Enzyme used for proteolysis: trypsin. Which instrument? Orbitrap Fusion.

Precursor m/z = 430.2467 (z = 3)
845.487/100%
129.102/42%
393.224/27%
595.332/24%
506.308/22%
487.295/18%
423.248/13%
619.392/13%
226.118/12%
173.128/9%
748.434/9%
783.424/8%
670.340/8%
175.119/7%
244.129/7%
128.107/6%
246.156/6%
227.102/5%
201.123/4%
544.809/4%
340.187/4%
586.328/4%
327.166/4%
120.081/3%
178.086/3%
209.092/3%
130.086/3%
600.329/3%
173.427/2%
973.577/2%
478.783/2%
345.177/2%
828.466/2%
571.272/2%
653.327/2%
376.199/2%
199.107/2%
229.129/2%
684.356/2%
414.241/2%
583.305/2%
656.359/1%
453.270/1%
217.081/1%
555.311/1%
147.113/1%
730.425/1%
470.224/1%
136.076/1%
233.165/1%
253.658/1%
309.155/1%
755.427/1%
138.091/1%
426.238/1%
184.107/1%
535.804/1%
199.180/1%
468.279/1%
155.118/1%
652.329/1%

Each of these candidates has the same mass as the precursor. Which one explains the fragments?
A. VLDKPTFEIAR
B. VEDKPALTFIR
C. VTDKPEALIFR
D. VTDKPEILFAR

D

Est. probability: 99%
Matched peaks: y1+ (175.119) | y2+ (246.156) | y3+ (393.224) | y4+ (506.308) | y4++ (253.658) | y5+ (619.392) | y6+ (748.434) | y7+ (845.487) | y7++ (423.248) | y8+ (973.577) | y8++ (487.295) | y9++ (544.809) | y10++ (595.332) | b2+ (201.123) | b6+ (670.340) | b7+ (783.424) | y2-NH3+ (229.129) | y3-NH3+ (376.199) | y6-H2O+ (730.425) | y7-NH3+ (828.466) | y7-H2O++ (414.241) | y8-NH3++ (478.783) | y9-H2O++ (535.804) | y10-H2O++ (586.328) | b4-H2O+ (426.238) | b6-H2O+ (652.329) | a2+ (173.128) | a7+ (755.427) | int(PE-CO) (199.107) | int(PE-H2O) (209.092) | int(TD) (217.081) | int(PE) (227.102) | int(DK) (244.129) | int(TDK-H2O) (327.166) | int(PEI) (340.187) | int(TDK) (345.177) | int(PEIL) (453.270) | int(KPEI) (468.279) | int(DKPE) (470.224) | Imm-F (120.081)